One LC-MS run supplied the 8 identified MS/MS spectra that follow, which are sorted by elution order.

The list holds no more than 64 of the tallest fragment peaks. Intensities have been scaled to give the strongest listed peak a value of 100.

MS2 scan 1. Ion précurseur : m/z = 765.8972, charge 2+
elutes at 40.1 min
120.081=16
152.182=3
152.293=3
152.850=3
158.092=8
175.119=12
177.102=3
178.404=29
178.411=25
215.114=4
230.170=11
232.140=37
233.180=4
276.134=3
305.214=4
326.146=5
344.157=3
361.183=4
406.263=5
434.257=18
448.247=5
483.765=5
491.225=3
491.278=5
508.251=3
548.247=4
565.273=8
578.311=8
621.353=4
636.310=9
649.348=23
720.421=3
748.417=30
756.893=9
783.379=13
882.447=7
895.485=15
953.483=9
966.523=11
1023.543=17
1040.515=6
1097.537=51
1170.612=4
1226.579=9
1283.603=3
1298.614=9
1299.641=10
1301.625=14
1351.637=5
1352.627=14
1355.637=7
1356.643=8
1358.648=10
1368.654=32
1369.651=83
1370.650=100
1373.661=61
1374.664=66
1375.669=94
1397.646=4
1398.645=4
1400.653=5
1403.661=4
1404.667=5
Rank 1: [TMTpro]-EGSAVFAGFEGR [99%]
Theoretical neutral mass: 1529.7799 Da
Precursor mass error: -0.0 ppm
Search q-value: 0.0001
Protein match: MSL complex subunit 3 (MSL3, Q8N5Y2)
What each peak is:
120.081=16 imm. F
152.182=3 unassigned
152.293=3 unassigned
152.850=3 unassigned
158.092=8 y1-NH3
175.119=12 y1
177.102=3 unassigned
178.404=29 unassigned
178.411=25 unassigned
215.114=4 y2-NH3
230.170=11 unassigned
232.140=37 y2
233.180=4 unassigned
276.134=3 internal-FAG
305.214=4 cleaved tag
326.146=5 unassigned
344.157=3 y3-NH3
361.183=4 y3
406.263=5 a1
434.257=18 b1
448.247=5 unassigned
483.765=5 unassigned
491.225=3 y4-NH3
491.278=5 b2
508.251=3 y4
548.247=4 y5-NH3
565.273=8 y5
578.311=8 b3
621.353=4 a4
636.310=9 y6
649.348=23 b4
720.421=3 a5
748.417=30 b5
756.893=9 precursor-H2O²⁺
783.379=13 y7
882.447=7 y8
895.485=15 b6
953.483=9 y9
966.523=11 b7
1023.543=17 b8
1040.515=6 y10
1097.537=51 y11
1170.612=4 b9
1226.579=9 unassigned
1283.603=3 unassigned
1298.614=9 unassigned
1299.641=10 unassigned
1301.625=14 unassigned
1351.637=5 unassigned
1352.627=14 unassigned
1355.637=7 unassigned
1356.643=8 unassigned
1358.648=10 unassigned
1368.654=32 unassigned
1369.651=83 unassigned
1370.650=100 unassigned
1373.661=61 unassigned
1374.664=66 unassigned
1375.669=94 unassigned
1397.646=4 unassigned
1398.645=4 unassigned
1400.653=5 unassigned
1403.661=4 unassigned
1404.667=5 unassigned

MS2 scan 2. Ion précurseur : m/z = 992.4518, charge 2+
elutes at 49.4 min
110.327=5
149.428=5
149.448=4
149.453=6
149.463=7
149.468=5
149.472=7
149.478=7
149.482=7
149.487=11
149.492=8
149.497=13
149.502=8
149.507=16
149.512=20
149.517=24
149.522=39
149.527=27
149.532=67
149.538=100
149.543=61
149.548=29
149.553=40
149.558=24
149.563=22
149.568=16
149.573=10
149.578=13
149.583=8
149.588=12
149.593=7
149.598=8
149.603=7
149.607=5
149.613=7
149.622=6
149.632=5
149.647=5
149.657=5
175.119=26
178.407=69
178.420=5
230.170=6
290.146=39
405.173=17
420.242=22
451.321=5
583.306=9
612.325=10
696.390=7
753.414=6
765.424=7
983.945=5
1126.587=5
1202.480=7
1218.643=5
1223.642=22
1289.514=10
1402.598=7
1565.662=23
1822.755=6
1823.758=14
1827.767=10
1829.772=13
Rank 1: [TMTpro]-DYLSSSFLC[Carbamidomethyl]SDDDR [90%]
Theoretical neutral mass: 1982.8852 Da
Precursor mass error: +1.9 ppm
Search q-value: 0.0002
Protein match: Serine/threonine-protein kinase greatwall (MASTL, Q96GX5)
What each peak is:
110.327=5 unassigned
149.428=5 unassigned
149.448=4 unassigned
149.453=6 unassigned
149.463=7 unassigned
149.468=5 unassigned
149.472=7 unassigned
149.478=7 unassigned
149.482=7 unassigned
149.487=11 unassigned
149.492=8 unassigned
149.497=13 unassigned
149.502=8 unassigned
149.507=16 unassigned
149.512=20 unassigned
149.517=24 unassigned
149.522=39 unassigned
149.527=27 unassigned
149.532=67 unassigned
149.538=100 unassigned
149.543=61 unassigned
149.548=29 unassigned
149.553=40 unassigned
149.558=24 unassigned
149.563=22 unassigned
149.568=16 unassigned
149.573=10 unassigned
149.578=13 unassigned
149.583=8 unassigned
149.588=12 unassigned
149.593=7 unassigned
149.598=8 unassigned
149.603=7 unassigned
149.607=5 unassigned
149.613=7 unassigned
149.622=6 unassigned
149.632=5 unassigned
149.647=5 unassigned
149.657=5 unassigned
175.119=26 y1
178.407=69 unassigned
178.420=5 unassigned
230.170=6 unassigned
290.146=39 y2
405.173=17 y3
420.242=22 b1
451.321=5 unassigned
583.306=9 b2
612.325=10 unassigned
696.390=7 b3
753.414=6 unassigned
765.424=7 unassigned
983.945=5 precursor-NH3²⁺
1126.587=5 unassigned
1202.480=7 unassigned
1218.643=5 unassigned
1223.642=22 unassigned
1289.514=10 unassigned
1402.598=7 unassigned
1565.662=23 unassigned
1822.755=6 unassigned
1823.758=14 unassigned
1827.767=10 unassigned
1829.772=13 unassigned

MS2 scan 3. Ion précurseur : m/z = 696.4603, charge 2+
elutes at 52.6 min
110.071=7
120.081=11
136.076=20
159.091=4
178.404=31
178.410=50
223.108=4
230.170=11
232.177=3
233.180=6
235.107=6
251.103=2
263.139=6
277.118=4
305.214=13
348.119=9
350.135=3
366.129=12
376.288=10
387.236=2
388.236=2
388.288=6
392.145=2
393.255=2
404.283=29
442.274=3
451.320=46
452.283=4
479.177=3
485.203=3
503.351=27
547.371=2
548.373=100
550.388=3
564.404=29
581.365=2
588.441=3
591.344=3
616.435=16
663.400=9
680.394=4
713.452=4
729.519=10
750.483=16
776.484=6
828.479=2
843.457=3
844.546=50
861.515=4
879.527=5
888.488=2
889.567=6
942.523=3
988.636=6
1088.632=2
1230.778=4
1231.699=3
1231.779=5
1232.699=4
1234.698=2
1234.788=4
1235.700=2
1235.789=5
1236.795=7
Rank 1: [TMTpro]-VVILDPK[TMTpro] [85%]; else [TMTpro]-VVLLDPK[TMTpro] [10%]
These differ only by I and L, which have the same mass.
Theoretical neutral mass: 1390.9045 Da
Precursor mass error: +1.1 ppm
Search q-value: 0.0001
What each peak is, assuming the first:
110.071=7 unassigned
120.081=11 unassigned
136.076=20 unassigned
159.091=4 unassigned
178.404=31 unassigned
178.410=50 unassigned
223.108=4 unassigned
230.170=11 unassigned
232.177=3 unassigned
233.180=6 unassigned
235.107=6 unassigned
251.103=2 unassigned
263.139=6 unassigned
277.118=4 unassigned
305.214=13 cleaved tag
348.119=9 unassigned
350.135=3 unassigned
366.129=12 unassigned
376.288=10 a1
387.236=2 unassigned
388.236=2 unassigned
388.288=6 unassigned
392.145=2 unassigned
393.255=2 unassigned
404.283=29 b1
442.274=3 unassigned
451.320=46 y1
452.283=4 unassigned
479.177=3 unassigned
485.203=3 unassigned
503.351=27 b2
547.371=2 unassigned
548.373=100 y2
550.388=3 unassigned
564.404=29 unassigned
581.365=2 unassigned
588.441=3 a3
591.344=3 unassigned
616.435=16 b3
663.400=9 y3
680.394=4 unassigned
713.452=4 unassigned
729.519=10 b4
750.483=16 unassigned
776.484=6 y4
828.479=2 unassigned
843.457=3 unassigned
844.546=50 b5
861.515=4 unassigned
879.527=5 unassigned
888.488=2 unassigned
889.567=6 y5
942.523=3 unassigned
988.636=6 y6
1088.632=2 unassigned
1230.778=4 unassigned
1231.699=3 unassigned
1231.779=5 unassigned
1232.699=4 unassigned
1234.698=2 unassigned
1234.788=4 unassigned
1235.700=2 unassigned
1235.789=5 unassigned
1236.795=7 unassigned

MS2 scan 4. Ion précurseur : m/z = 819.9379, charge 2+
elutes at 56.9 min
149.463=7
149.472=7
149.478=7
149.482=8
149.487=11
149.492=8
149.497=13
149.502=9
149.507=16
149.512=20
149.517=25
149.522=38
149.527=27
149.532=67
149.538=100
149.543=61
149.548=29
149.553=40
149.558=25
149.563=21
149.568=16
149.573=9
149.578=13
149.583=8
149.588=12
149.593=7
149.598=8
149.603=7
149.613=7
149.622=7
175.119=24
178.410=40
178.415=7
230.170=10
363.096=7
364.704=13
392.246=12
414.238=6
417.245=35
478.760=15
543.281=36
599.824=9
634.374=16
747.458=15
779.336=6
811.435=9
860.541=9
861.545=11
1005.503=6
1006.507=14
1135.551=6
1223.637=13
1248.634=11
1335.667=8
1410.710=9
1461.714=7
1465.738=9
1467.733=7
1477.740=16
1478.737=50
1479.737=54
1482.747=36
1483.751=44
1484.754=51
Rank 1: [TMTpro]-SLELISC[Carbamidomethyl]DLER [90%]
Theoretical neutral mass: 1637.8619 Da
Precursor mass error: -0.4 ppm
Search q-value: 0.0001
Protein match: Volume-regulated anion channel subunit LRRC8B (LRRC8B, Q6P9F7)
What each peak is:
149.463=7 unassigned
149.472=7 unassigned
149.478=7 unassigned
149.482=8 unassigned
149.487=11 unassigned
149.492=8 unassigned
149.497=13 unassigned
149.502=9 unassigned
149.507=16 unassigned
149.512=20 unassigned
149.517=25 unassigned
149.522=38 unassigned
149.527=27 unassigned
149.532=67 unassigned
149.538=100 unassigned
149.543=61 unassigned
149.548=29 unassigned
149.553=40 unassigned
149.558=25 unassigned
149.563=21 unassigned
149.568=16 unassigned
149.573=9 unassigned
149.578=13 unassigned
149.583=8 unassigned
149.588=12 unassigned
149.593=7 unassigned
149.598=8 unassigned
149.603=7 unassigned
149.613=7 unassigned
149.622=7 unassigned
175.119=24 y1
178.410=40 unassigned
178.415=7 unassigned
230.170=10 unassigned
363.096=7 unassigned
364.704=13 unassigned
392.246=12 b1
414.238=6 unassigned
417.245=35 y3
478.760=15 unassigned
543.281=36 unassigned
599.824=9 unassigned
634.374=16 b3
747.458=15 b4
779.336=6 y6
811.435=9 unassigned
860.541=9 b5
861.545=11 unassigned
1005.503=6 y8
1006.507=14 unassigned
1135.551=6 unassigned
1223.637=13 unassigned
1248.634=11 unassigned
1335.667=8 unassigned
1410.710=9 unassigned
1461.714=7 unassigned
1465.738=9 unassigned
1467.733=7 unassigned
1477.740=16 unassigned
1478.737=50 unassigned
1479.737=54 unassigned
1482.747=36 unassigned
1483.751=44 unassigned
1484.754=51 unassigned

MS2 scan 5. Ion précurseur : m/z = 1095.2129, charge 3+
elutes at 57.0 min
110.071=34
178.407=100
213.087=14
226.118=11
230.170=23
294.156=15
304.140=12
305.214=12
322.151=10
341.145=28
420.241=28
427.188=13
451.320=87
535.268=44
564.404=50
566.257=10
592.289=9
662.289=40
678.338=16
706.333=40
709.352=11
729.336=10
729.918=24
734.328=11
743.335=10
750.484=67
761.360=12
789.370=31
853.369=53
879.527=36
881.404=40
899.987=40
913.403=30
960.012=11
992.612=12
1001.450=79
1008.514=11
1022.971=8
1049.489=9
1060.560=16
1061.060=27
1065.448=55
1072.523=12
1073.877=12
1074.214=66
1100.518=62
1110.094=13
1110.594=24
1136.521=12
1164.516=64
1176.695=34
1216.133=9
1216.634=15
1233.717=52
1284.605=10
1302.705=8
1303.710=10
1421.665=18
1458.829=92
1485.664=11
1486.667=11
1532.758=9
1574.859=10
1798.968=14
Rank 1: [TMTpro]-DDGNM[Oxidation]PDVPSHPQDPQGPSLEWLK[TMTpro] [99%]
Theoretical neutral mass: 3282.6112 Da
Precursor mass error: +1.7 ppm
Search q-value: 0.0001
Protein match: NADH dehydrogenase [ubiquinone] 1 alpha subcomplex subunit 3 (NDUFA3, O95167)
What each peak is:
110.071=34 imm. H
178.407=100 unassigned
213.087=14 internal-PD
226.118=11 internal-PQ
230.170=23 unassigned
294.156=15 unassigned
304.140=12 internal-PSH-H2O
305.214=12 cleaved tag
322.151=10 internal-PSH
341.145=28 internal-PQD
420.241=28 b1
427.188=13 unassigned
451.320=87 y1
535.268=44 b2
564.404=50 y2
566.257=10 internal-PQDPQ
592.289=9 b3
662.289=40 internal-PSHPQD
678.338=16 a4
706.333=40 b4
709.352=11 unassigned
729.336=10 unassigned
729.918=24 y10²⁺
734.328=11 b11-H2O²⁺
743.335=10 b11²⁺
750.484=67 y3
761.360=12 unassigned
789.370=31 b5-CH4SO
853.369=53 b5
879.527=36 y4
881.404=40 unassigned
899.987=40 y13²⁺
913.403=30 b14²⁺
960.012=11 y14-NH3²⁺
992.612=12 y5
1001.450=79 b7-CH4SO
1008.514=11 unassigned
1022.971=8 unassigned
1049.489=9 unassigned
1060.560=16 y16²⁺
1061.060=27 y16²⁺ isotope
1065.448=55 b7
1072.523=12 unassigned
1073.877=12 precursor-CH4SO³⁺
1074.214=66 unassigned
1100.518=62 b8-CH4SO
1110.094=13 y17²⁺
1110.594=24 y17²⁺ isotope
1136.521=12 a8
1164.516=64 b8
1176.695=34 y7
1216.133=9 y19²⁺
1216.634=15 y19²⁺ isotope
1233.717=52 y8
1284.605=10 b10-CH4SO
1302.705=8 unassigned
1303.710=10 unassigned
1421.665=18 b11-CH4SO
1458.829=92 y10
1485.664=11 b11
1486.667=11 b11 isotope
1532.758=9 unassigned
1574.859=10 unassigned
1798.968=14 y13

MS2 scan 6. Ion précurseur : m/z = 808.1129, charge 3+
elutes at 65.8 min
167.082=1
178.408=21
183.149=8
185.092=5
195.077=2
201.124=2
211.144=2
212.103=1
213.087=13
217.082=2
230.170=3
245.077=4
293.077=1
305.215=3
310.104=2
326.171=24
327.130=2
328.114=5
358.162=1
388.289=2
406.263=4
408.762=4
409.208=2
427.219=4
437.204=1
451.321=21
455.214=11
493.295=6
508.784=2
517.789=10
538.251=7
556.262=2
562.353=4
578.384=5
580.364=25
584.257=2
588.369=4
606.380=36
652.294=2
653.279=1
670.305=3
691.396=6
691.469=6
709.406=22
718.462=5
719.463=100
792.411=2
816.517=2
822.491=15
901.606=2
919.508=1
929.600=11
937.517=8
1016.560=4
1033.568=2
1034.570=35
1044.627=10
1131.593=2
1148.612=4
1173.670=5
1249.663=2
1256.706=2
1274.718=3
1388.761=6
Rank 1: [TMTpro]-TSLLPIDETNPDLEEK[TMTpro] [99%]
Theoretical neutral mass: 2421.3136 Da
Precursor mass error: +1.4 ppm
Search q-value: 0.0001
Protein match: Activating transcription factor 7-interacting protein 1 (ATF7IP, Q6VMQ6)
What each peak is:
167.082=1 unassigned
178.408=21 unassigned
183.149=8 internal-LP-CO
185.092=5 internal-PD-CO
195.077=2 unassigned
201.124=2 internal-SL
211.144=2 internal-LP
212.103=1 internal-NP
213.087=13 internal-PD
217.082=2 internal-DE-CO
230.170=3 unassigned
245.077=4 internal-DE
293.077=1 unassigned
305.215=3 cleaved tag
310.104=2 unassigned
326.171=24 internal-PID
327.130=2 internal-NPD
328.114=5 unassigned
358.162=1 internal-IDE
388.289=2 unassigned
406.263=4 b1
408.762=4 unassigned
409.208=2 unassigned
427.219=4 unassigned
437.204=1 unassigned
451.321=21 y1
455.214=11 internal-PIDE
493.295=6 b2
508.784=2 y6-H2O²⁺
517.789=10 y6²⁺
538.251=7 unassigned
556.262=2 internal-PIDET
562.353=4 y2-H2O
578.384=5 a3
580.364=25 y2
584.257=2 internal-PDLEE
588.369=4 b3-H2O
606.380=36 b3
652.294=2 unassigned
653.279=1 unassigned
670.305=3 internal-PIDETN
691.396=6 y3-H2O
691.469=6 a4
709.406=22 y3
718.462=5 unassigned
719.463=100 b4
792.411=2 unassigned
816.517=2 b5
822.491=15 y4
901.606=2 a6
919.508=1 y5-H2O
929.600=11 b6
937.517=8 y5
1016.560=4 y6-H2O
1033.568=2 unassigned
1034.570=35 y6
1044.627=10 b7
1131.593=2 y7-NH3
1148.612=4 y7
1173.670=5 b8
1249.663=2 y8
1256.706=2 b9-H2O
1274.718=3 b9
1388.761=6 b10

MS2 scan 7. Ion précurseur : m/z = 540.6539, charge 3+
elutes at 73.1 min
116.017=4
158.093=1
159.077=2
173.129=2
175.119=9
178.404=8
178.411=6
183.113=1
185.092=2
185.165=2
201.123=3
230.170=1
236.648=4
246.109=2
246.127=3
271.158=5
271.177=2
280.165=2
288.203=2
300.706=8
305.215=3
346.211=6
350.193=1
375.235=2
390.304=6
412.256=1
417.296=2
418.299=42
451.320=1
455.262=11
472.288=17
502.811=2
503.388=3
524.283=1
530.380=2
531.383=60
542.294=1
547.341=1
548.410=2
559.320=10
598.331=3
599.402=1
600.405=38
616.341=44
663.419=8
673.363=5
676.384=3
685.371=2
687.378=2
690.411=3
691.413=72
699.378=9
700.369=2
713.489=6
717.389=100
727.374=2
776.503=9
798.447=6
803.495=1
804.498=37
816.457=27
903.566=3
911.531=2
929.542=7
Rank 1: [TMTpro]-LIC[Carbamidomethyl]LVTGSPSIR [99%]
Theoretical neutral mass: 1618.9401 Da
Precursor mass error: -0.1 ppm
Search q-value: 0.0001
Protein match: Aspartate--tRNA ligase, mitochondrial (DARS2, Q6PI48)
What each peak is:
116.017=4 unassigned
158.093=1 y1-NH3
159.077=2 internal-TG
173.129=2 internal-VT-CO
175.119=9 y1
178.404=8 unassigned
178.411=6 unassigned
183.113=1 internal-VT-H2O
185.092=2 internal-SP
185.165=2 unassigned
201.123=3 internal-VT
230.170=1 unassigned
236.648=4 y4²⁺
246.109=2 internal-TGS
246.127=3 unassigned
271.158=5 y5-H2O²⁺
271.177=2 y2-NH3
280.165=2 y5²⁺
288.203=2 y2
300.706=8 unassigned
305.215=3 cleaved tag
346.211=6 unassigned
350.193=1 y7-H2O²⁺
375.235=2 y3
390.304=6 a1
412.256=1 unassigned
417.296=2 unassigned
418.299=42 b1
451.320=1 unassigned
455.262=11 y4-NH3
472.288=17 y4
502.811=2 unassigned
503.388=3 a2
524.283=1 unassigned
530.380=2 unassigned
531.383=60 b2
542.294=1 y5-NH3
547.341=1 unassigned
548.410=2 unassigned
559.320=10 y5
598.331=3 y6-H2O
599.402=1 unassigned
600.405=38 unassigned
616.341=44 y6
663.419=8 a3
673.363=5 unassigned
676.384=3 unassigned
685.371=2 unassigned
687.378=2 unassigned
690.411=3 unassigned
691.413=72 b3
699.378=9 y7-H2O
700.369=2 y7-NH3
713.489=6 unassigned
717.389=100 y7
727.374=2 unassigned
776.503=9 a4
798.447=6 y8-H2O
803.495=1 unassigned
804.498=37 b4
816.457=27 y8
903.566=3 b5
911.531=2 y9-H2O
929.542=7 y9

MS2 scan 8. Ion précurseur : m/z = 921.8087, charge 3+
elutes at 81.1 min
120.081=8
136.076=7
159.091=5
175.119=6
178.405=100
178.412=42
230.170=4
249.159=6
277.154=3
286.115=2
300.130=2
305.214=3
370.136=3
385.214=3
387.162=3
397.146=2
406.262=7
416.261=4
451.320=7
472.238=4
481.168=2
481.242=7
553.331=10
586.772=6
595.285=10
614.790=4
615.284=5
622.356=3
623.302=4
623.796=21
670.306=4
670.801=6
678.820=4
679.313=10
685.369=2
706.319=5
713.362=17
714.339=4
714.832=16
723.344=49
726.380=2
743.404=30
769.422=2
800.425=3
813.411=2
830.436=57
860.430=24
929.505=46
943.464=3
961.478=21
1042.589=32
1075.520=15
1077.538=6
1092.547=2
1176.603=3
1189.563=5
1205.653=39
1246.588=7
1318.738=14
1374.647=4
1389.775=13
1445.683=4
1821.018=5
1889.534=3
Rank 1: [TMTpro]-TFC[Carbamidomethyl]FTNNGQALYLVSPTEIQR [99%]
Theoretical neutral mass: 2762.4022 Da
Precursor mass error: +0.7 ppm
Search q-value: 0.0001
Protein match: Syntaxin-binding protein 5 (STXBP5, Q5T5C0)
What each peak is:
120.081=8 imm. F
136.076=7 imm. Y
159.091=5 unassigned
175.119=6 y1
178.405=100 unassigned
178.412=42 unassigned
230.170=4 unassigned
249.159=6 internal-LY-CO
277.154=3 internal-LY
286.115=2 internal-NNG
300.130=2 internal-NGQ
305.214=3 cleaved tag
370.136=3 unassigned
385.214=3 unassigned
387.162=3 internal-TNNG
397.146=2 unassigned
406.262=7 b1
416.261=4 y3
451.320=7 unassigned
472.238=4 internal-TEIQ
481.168=2 unassigned
481.242=7 unassigned
553.331=10 b2
586.772=6 unassigned
595.285=10 unassigned
614.790=4 unassigned
615.284=5 unassigned
622.356=3 unassigned
623.302=4 unassigned
623.796=21 unassigned
670.306=4 unassigned
670.801=6 unassigned
678.820=4 unassigned
679.313=10 unassigned
685.369=2 a3
706.319=5 unassigned
713.362=17 b3
714.339=4 unassigned
714.832=16 unassigned
723.344=49 unassigned
726.380=2 y6-NH3
743.404=30 y6
769.422=2 unassigned
800.425=3 unassigned
813.411=2 y7-NH3
830.436=57 y7
860.430=24 b4
929.505=46 y8
943.464=3 b5-H2O
961.478=21 b5
1042.589=32 y9
1075.520=15 b6
1077.538=6 unassigned
1092.547=2 unassigned
1176.603=3 unassigned
1189.563=5 b7
1205.653=39 y10
1246.588=7 b8
1318.738=14 y11
1374.647=4 b9
1389.775=13 y12
1445.683=4 b10
1821.018=5 unassigned
1889.534=3 unassigned

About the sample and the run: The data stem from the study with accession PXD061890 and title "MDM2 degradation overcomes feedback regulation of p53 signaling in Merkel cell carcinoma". Sampled organism(s): Homo sapiens. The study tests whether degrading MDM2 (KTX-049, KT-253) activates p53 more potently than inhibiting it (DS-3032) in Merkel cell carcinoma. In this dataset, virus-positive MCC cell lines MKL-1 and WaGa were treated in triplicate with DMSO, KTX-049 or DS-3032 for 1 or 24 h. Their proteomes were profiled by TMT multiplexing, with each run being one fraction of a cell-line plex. For digestion, trypsin was used. Measured on Orbitrap Fusion Lumos (HCD).